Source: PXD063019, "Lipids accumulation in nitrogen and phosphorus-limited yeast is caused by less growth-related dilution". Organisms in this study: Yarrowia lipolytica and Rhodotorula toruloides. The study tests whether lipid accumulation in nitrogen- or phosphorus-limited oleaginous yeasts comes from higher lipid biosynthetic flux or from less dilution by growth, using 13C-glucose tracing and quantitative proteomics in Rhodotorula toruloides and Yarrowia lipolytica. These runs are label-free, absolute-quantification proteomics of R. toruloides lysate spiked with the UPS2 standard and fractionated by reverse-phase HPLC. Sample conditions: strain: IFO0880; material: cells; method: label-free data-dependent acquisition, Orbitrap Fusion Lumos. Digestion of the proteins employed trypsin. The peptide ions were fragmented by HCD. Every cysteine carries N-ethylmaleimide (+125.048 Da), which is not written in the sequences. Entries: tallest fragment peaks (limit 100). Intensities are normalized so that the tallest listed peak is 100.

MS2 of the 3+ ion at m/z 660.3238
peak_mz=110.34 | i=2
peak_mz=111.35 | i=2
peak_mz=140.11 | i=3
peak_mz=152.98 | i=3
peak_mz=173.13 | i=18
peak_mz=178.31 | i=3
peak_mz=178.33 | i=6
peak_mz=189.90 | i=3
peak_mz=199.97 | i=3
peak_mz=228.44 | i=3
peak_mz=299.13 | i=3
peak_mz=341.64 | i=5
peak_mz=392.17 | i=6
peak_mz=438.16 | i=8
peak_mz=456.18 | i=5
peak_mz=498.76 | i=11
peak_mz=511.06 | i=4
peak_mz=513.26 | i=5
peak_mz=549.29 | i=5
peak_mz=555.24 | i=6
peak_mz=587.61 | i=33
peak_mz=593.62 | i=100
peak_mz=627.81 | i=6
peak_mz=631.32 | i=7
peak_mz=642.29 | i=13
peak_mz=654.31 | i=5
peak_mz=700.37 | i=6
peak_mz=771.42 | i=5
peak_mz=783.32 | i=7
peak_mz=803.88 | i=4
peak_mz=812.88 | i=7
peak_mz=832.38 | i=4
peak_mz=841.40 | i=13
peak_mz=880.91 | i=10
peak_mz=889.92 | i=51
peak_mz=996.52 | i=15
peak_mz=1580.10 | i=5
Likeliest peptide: SLPGSSSEHTPQASTIHSR
Conf.: 90%
Formula: C81H131N27O31
Backbone bonds with an ion: 7 of 18
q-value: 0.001
Neutral mass: 1977.950 Da
Stretches of unproven order: S1-L2, S5-H9, P11-Q12, S14-R19
Peak labels:
173.13,a2
498.76,y9++
549.29,y10++
593.62,y17+++
654.31,prec-H2O+++
700.37,y6
771.42,y7
803.88,y15-H2O++
812.88,y15++
832.38,y16-H2O++
841.40,y16++
880.91,y17-H2O++
889.92,y17++
996.52,y9